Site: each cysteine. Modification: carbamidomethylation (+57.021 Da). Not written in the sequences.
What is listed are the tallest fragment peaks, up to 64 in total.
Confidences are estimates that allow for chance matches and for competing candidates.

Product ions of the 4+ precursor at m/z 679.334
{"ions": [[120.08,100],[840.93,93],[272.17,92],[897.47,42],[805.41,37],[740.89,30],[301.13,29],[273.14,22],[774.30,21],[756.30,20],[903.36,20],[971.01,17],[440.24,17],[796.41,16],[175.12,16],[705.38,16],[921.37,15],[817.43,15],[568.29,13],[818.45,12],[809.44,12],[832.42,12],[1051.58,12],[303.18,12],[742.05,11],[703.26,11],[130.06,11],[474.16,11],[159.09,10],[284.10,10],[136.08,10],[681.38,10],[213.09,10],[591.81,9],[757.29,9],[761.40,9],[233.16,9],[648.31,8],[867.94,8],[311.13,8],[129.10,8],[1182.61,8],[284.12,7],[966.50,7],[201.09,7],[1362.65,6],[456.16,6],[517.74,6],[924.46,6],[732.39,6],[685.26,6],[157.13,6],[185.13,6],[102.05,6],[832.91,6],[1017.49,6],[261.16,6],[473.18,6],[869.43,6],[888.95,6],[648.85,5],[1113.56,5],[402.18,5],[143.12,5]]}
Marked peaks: 102.05 E immonium, 120.08 F immonium, 201.09 int(AE), 473.18 b5-H2O, 474.16 b5-NH3, 591.81 y9++, 681.38 y5, 703.26 b7, 705.38 y11++, 732.39 y12-NH3++, 740.89 y12++, 742.05 y19+++, 756.30 b8-H2O, 774.30 b8, 796.41 y13-H2O++, 805.41 y13++, 832.42 y14-NH3++, 840.93 y14++, 888.95 y15-NH3++, 897.47 y15++, 903.36 b9-H2O, 921.37 b9, 971.01 y16++, 1051.58 y8, 1182.61 y9
Interpretation: QGSMSPDAFLAEANLMKQ[Deamidated]LQHQRL
How sure: favoured, 65%
Lower-ranked matches: QGSMSPDAFLAEANLMKQLQ[Deamidated]HQRL (outside chance, 15%); QGSMSPDAFLAEANLMKQLQHQ[Deamidated]RL (outside chance, 10%)
Too few site-determining ions to place the modification firmly.
Neutral mass: 2713.307 Da

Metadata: Organism: Homo sapiens. The sample: extract: K-GG peptide immunoprecipitation; dose: 5 mg protein input. Fragmentation: HCD.